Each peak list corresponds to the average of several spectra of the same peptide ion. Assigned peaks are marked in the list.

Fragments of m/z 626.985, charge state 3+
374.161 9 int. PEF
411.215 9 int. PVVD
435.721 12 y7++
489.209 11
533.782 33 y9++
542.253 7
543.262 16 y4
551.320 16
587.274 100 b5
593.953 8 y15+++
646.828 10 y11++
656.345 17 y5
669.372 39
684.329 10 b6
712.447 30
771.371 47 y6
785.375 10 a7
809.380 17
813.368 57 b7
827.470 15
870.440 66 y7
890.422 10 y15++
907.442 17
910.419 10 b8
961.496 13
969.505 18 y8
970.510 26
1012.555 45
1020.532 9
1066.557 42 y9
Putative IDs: {"VPEFNPEPVVDIQMHK": "99%"}
Molecular formula: C85H131N21O25S | Backbone bonds with an ion: 9 of 15

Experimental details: Material from Zea mays was analysed. Ion dissociation was performed by CID.